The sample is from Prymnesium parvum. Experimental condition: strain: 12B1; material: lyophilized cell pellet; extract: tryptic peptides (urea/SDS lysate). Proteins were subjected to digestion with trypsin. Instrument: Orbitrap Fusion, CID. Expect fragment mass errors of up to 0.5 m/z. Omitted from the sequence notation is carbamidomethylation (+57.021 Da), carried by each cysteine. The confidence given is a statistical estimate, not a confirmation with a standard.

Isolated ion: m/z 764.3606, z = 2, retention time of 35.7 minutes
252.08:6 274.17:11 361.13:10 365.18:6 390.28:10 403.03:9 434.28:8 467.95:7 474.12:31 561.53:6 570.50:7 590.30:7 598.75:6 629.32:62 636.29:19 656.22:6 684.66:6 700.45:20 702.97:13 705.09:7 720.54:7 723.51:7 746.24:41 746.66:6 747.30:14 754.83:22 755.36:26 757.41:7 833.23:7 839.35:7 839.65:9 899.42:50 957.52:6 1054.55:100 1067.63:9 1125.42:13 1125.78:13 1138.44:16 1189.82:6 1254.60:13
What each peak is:
274.17 b2+
390.28 y4+
403.03 b3+
474.12 b4+
629.32 y7+
700.45 b6+
755.36 parent-H2O++
757.41 y8+
899.42 b8+
957.52 y10+
1054.55 y11+
1067.63 b10+
1125.42 y12+
1138.44 b11+
1254.60 y13+
Match: LCEAPEAQPAAGASR (high)
Modifications: only the fixed ones
Calculated mass: 1526.7147 Da
Precursor mass error: -5.3 ppm
Share of listed intensity explained: 60%
Backbone bonds with an ion: 9 of 14
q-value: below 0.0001
From protein: Armadillo-like helical domain-containing protein (AB1Y20_000903, A0AB34KAG6)
Protein positions: 329-343
Taxon: Prymnesium parvum
Precursor neutral mass: 1526.707 Da
Stretches of unproven order: L1-C2, P9-A10, G12-R15